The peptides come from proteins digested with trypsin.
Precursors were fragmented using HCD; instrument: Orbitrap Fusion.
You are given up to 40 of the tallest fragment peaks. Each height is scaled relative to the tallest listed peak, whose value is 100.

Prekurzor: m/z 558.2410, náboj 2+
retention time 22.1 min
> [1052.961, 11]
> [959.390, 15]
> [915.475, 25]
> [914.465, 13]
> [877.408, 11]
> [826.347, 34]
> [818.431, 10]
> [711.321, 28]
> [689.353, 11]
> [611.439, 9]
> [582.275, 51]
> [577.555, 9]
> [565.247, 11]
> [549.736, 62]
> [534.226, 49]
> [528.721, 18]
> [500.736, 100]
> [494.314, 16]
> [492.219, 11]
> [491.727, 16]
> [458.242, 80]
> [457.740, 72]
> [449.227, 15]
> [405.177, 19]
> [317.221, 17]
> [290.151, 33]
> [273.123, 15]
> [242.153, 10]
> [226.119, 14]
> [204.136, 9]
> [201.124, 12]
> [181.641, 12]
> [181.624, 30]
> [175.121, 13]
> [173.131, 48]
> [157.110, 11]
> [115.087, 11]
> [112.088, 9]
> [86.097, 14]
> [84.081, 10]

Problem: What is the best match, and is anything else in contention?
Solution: RYFDEDRD
Posterior probability: 99%

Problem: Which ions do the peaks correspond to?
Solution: 112.088 R-NH3 immonium | 273.123 y2-NH3 | 290.151 y2 | 405.177 y3 | 491.727 b7^2 | 534.226 y4 | 549.736 precursor-NH3^2 | 565.247 b4-NH3 | 582.275 b4 | 711.321 b5 | 826.347 b6 | 959.390 y7

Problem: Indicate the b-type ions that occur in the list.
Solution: b4, b5, b6 and b7.

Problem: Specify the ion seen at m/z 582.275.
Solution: The peak at m/z 582.275 comes from b4, that is, the first 4 residues (RYFD), charge 1+.